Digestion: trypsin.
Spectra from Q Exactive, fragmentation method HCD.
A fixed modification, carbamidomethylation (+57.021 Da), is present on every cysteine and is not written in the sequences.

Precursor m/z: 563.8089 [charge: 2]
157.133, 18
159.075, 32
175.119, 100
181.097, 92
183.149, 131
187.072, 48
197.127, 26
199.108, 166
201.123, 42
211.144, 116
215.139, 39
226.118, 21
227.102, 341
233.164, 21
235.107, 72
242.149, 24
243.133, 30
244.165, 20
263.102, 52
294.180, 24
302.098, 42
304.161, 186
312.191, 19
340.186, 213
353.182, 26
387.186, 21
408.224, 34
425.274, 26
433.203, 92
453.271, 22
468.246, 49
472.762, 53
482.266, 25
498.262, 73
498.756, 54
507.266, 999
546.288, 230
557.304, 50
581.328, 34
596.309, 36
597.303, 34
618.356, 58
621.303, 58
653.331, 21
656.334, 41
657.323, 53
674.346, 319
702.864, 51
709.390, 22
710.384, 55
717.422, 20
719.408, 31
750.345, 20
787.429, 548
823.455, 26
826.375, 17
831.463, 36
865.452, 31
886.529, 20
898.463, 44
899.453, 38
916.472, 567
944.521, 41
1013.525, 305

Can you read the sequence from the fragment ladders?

The uncharged mass of the precursor at m/z 563.8089 (2+) is 1125.603 Da.

Start at 19.018 (water plus a proton) and follow the y series from the C-terminus:
y1 175.119: +156.101 = R
y2 304.161: +129.042 = E
y3 433.203: +129.042 = E
y4 546.288: +113.085 = L/I
y5 674.346: +128.058 = Q
y6 787.429: +113.083 = L/I
y7 916.472: +129.043 = E
y8 1013.525: +97.053 = P
Going from the last y ion to the whole peptide (MH+): 113.09 = L/I

b-ion series, N-terminus onward, starting at 1.007 (a proton):
b2 211.144: +210.137 = a gap, perhaps L/I + P
b3 340.186: +129.042 = E
b4 453.271: +113.085 = L/I
b5 581.328: +128.057 = Q
b7 823.455: +242.127 = a gap, perhaps E + L/I, or K + N
Last b ion to whole peptide (MH+, less water): 285.14 = a gap, perhaps E + R, or V + W

Result: LPELQLEER, 1125.603 Da (calculated). The ladders do not distinguish L from I.

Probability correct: 0.99
Annotated peaks:
175.119: y1
183.149: a2
199.108: int PE-CO
211.144: b2
215.139: int EL-CO
227.102: int PE
242.149: int LQ
243.133: int EL
304.161: y2
312.191: a3
340.186: b3
425.274: a4
433.203: y3
453.271: b4
468.246: int PELQ
498.262: y8-H2O++
498.756: y8-NH3++
507.266: y8++
546.288: y4
581.328: b5
656.334: y5-H2O
657.323: y5-NH3
674.346: y5
787.429: y6
823.455: b7
898.463: y7-H2O
899.453: y7-NH3
916.472: y7
1013.525: y8